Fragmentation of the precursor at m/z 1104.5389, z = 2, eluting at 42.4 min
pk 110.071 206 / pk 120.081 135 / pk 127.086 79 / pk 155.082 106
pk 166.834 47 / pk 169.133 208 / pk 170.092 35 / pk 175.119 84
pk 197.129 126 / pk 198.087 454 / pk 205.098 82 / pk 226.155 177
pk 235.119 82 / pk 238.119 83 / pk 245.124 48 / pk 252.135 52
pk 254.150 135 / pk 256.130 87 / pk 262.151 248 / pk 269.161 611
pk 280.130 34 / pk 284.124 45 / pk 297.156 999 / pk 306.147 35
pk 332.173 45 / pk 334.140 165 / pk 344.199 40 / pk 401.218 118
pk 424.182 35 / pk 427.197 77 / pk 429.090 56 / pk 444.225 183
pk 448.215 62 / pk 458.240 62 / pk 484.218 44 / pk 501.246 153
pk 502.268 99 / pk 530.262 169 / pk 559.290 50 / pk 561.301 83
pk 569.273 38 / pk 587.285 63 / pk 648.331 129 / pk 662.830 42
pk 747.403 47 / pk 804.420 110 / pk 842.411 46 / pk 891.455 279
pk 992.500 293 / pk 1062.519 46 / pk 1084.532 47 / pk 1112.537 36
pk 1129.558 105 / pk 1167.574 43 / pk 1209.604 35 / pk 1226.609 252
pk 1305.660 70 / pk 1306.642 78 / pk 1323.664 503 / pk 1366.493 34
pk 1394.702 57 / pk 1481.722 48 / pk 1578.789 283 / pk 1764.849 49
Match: [Carbamyl]-GPVFGEPSAPPHTSGVSLGESR
Confidence in the match: 0.99
Not ruled out: none close
Error: +1.1 ppm
Share of listed intensity explained: 82%
Source protein: Single Ig IL-1-related receptor (SIGIRR, Q6IA17)
Residues: 360-381
Residues the ladder does not order: G1-P2, G19-E20
Peak labels: y1 175.12 | y2 262.15 | y4 448.22 | y5 561.30 | y6 648.33 | y7 747.40 | y8 804.42 | y9 891.46 | y10 992.50 | y11 1129.56 | y12 1226.61 | y13 1323.66 | y14 1394.70 | y15 1481.72 | y16 1578.79 | y18 1764.85 | b2 198.09 | b3 297.16 | b4 444.23 | b5 501.25 | y2-NH3 245.12 | y11-NH3 1112.54 | y13-H2O 1305.66 | y13-NH3 1306.64 | a2 170.09 | a3 269.16 | int(PV-CO) 169.13 | int(PV) 197.13 | int(FG) 205.10 | int(PH) 235.12 | int(PSA-H2O) 238.12 | int(PSA) 256.13 | int(GEP) 284.12 | int(PPH) 332.17 | int(FGE) 334.14 | int(PVF) 344.20 | int(PVFG) 401.22 | int(PVFGE) 530.26 | imm(H) 110.07 | imm(F) 120.08

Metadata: Taxon: Homo sapiens. Proteolysis: trypsin. MS2 fragmentation method: HCD.